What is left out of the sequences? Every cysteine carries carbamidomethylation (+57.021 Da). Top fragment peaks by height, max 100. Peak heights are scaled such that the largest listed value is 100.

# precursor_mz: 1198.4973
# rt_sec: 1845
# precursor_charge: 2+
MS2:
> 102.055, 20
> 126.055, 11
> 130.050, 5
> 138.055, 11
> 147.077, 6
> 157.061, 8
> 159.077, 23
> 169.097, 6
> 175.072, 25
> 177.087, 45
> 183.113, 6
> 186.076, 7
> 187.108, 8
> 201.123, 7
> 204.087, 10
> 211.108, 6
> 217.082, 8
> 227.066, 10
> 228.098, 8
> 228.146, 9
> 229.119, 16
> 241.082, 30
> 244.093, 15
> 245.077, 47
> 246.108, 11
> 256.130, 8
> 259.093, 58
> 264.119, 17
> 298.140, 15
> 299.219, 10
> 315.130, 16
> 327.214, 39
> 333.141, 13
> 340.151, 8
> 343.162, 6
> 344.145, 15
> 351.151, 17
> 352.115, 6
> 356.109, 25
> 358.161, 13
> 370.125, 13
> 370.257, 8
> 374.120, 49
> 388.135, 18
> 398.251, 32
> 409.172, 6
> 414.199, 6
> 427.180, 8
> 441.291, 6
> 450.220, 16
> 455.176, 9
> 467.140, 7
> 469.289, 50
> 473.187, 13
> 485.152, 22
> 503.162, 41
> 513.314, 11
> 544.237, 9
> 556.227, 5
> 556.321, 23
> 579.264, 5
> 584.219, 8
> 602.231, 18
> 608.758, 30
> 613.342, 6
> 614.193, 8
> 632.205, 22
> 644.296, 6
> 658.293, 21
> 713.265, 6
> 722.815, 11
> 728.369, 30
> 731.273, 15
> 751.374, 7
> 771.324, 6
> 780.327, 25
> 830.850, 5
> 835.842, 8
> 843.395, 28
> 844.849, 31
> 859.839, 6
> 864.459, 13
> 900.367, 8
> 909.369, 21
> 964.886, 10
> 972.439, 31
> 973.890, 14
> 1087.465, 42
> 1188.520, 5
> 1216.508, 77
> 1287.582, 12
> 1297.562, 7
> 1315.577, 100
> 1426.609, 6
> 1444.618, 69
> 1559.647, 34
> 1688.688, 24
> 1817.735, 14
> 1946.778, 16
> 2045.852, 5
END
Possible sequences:
1. RAVAASGDDEDEVEDEEEVSSSA	0.99
Elemental formula: C93H146N26O48; Error: +0.7 ppm; Bonds covered: 20 of 22; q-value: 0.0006; Precursor neutral mass: 2394.980 Da
Marked peaks: 102.055 -> imm(E), 147.077 -> internal-SS-CO, 157.061 -> internal-SS-H2O, 159.077 -> y2-H2O, 169.097 -> internal-VS-H2O, 175.072 -> internal-SS, 177.087 -> y2, 187.108 -> internal-VS, 201.123 -> internal-EV-CO, 211.108 -> internal-EV-H2O, 217.082 -> internal-DE-CO, 227.066 -> internal-DE-H2O, 228.146 -> b2, 229.119 -> internal-EV, 241.082 -> internal-EE-H2O, 245.077 -> internal-DE, 246.108 -> y3-H2O, 259.093 -> internal-EE, 264.119 -> y3, 299.219 -> a3, 327.214 -> b3, 333.141 -> y4-H2O, 340.151 -> internal-EVE-H2O, 344.145 -> internal-DEV, 351.151 -> y4, 356.109 -> internal-EDE-H2O, 358.161 -> internal-EVE, 370.125 -> internal-EEE-H2O, 370.257 -> a4, 374.120 -> internal-EDE, 388.135 -> internal-EEE, 398.251 -> b4, 441.291 -> a5, 450.220 -> y5, 469.289 -> b5, 473.187 -> internal-EDEV, 503.162 -> internal-EDEE, 544.237 -> b11 2+, 556.321 -> b6, 579.264 -> y6, 608.758 -> b12 2+, 613.342 -> b7, 658.293 -> b13 2+, 722.815 -> b14 2+, 728.369 -> b8, 771.324 -> b15-H2O 2+, 780.327 -> b15 2+, 835.842 -> b16-H2O 2+, 843.395 -> b9, 844.849 -> b16 2+, 900.367 -> b17-H2O 2+, 909.369 -> b17 2+, 964.886 -> b18-H2O 2+, 972.439 -> b10, 973.890 -> b18 2+, 1087.465 -> b11, 1188.520 -> a12, 1216.508 -> b12, 1287.582 -> a13, 1297.562 -> b13-H2O, 1315.577 -> b13, 1426.609 -> b14-H2O, 1444.618 -> b14, 1559.647 -> b15, 1688.688 -> b16, 1817.735 -> b17, 1946.778 -> b18, 2045.852 -> b19

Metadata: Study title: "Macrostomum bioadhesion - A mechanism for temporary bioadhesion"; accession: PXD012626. organism=Macrostomum lignano. Recorded for this sample: strain: DV1. The digest was prepared with trypsin. The spectra come from Q Exactive, and fragmentation was by HCD.